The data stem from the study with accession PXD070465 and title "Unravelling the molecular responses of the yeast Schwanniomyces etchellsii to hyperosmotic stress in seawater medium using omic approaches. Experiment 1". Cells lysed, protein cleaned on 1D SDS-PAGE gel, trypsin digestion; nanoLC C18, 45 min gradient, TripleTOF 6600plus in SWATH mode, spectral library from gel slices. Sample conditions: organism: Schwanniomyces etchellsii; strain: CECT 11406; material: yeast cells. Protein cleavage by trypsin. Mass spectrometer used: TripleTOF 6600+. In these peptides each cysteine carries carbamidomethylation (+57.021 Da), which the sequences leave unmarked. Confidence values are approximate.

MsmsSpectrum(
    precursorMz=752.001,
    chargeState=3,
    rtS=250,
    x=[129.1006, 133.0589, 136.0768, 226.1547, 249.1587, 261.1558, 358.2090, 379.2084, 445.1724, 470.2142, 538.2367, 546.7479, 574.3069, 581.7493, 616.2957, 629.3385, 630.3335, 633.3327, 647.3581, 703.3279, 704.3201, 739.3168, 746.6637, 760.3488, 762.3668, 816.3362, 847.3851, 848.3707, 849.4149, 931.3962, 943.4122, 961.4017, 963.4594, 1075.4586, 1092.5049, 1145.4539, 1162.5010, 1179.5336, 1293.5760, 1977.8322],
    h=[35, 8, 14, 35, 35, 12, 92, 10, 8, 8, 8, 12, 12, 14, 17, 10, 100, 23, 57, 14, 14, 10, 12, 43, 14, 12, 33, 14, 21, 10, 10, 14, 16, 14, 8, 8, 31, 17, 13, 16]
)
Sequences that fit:
* LYKNNESNESNNSGSEEPKN: firm
Calculated mass: 2252.9782 Da
Matched intensity: 65%
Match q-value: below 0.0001
Neutral mass: 2252.981 Da
Stretches of unproven order: L1-Y2, K3-N5
Identified fragments: {"y1": 133.0589, "imm. Y": 136.0768, "PK internal": 226.1547, "a2": 249.1587, "y2": 261.1558, "y3": 358.2090, "y10^2+": 538.2367, "b9^2+": 546.7479, "y11^2+": 581.7493, "y5": 616.2957, "b5": 633.3327, "y6": 703.3279, "b12^2+": 704.3201, "b13-NH3^2+": 739.3168, "y7": 760.3488, "b6": 762.3668, "y8": 847.3851, "b7": 849.4149, "y9-H2O": 943.4122, "b8": 963.4594, "y10": 1075.4586, "b9": 1092.5049, "y11-NH3": 1145.4539, "y11": 1162.5010, "b10": 1179.5336, "b11": 1293.5760, "y18": 1977.8322}